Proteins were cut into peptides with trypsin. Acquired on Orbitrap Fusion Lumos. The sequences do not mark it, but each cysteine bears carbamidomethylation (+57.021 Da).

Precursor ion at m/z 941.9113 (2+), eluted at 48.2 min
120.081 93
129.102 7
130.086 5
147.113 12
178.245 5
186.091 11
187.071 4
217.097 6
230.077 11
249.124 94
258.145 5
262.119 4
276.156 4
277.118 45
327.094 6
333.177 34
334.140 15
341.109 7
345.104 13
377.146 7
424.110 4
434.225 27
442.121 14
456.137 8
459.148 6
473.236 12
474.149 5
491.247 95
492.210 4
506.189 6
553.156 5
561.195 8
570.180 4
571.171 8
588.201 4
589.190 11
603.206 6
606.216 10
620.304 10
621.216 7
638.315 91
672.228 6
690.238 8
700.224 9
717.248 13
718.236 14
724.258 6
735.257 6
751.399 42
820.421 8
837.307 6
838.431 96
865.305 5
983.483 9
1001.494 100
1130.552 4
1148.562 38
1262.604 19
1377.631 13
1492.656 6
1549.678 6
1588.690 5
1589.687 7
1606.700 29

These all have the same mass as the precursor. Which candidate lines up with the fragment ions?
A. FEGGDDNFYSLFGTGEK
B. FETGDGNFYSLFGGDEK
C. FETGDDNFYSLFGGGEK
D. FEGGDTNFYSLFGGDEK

Option A, FEGGDDNFYSLFGTGEK. Ion matches (b and y): 20 for A, 5 for B, 5 for C and 9 for D.

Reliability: 99%
Fragment annotation: 120.081 [imm. F] | 129.102 [y1-H2O] | 130.086 [y1-NH3] | 147.113 [y1] | 187.071 [internal-EG] | 230.077 [internal-DN] | 249.124 [a2] | 258.145 [y2-H2O] | 262.119 [internal-NF] | 276.156 [y2] | 277.118 [b2] | 333.177 [y3] | 334.140 [b3] | 345.104 [internal-DDN] | 377.146 [internal-DNF] | 434.225 [y4] | 473.236 [y5-H2O] | 491.247 [y5] | 506.189 [b5] | 603.206 [b6-H2O] | 620.304 [y6-H2O] | 621.216 [b6] | 638.315 [y6] | 717.248 [b7-H2O] | 718.236 [b7-NH3] | 735.257 [b7] | 751.399 [y7] | 820.421 [y8-H2O] | 838.431 [y8] | 865.305 [b8-NH3] | 983.483 [y9-H2O] | 1001.494 [y9] | 1130.552 [y10-H2O] | 1148.562 [y10] | 1262.604 [y11] | 1377.631 [y12] | 1492.656 [y13] | 1549.678 [y14] | 1588.690 [y15-H2O] | 1589.687 [y15-NH3] | 1606.700 [y15]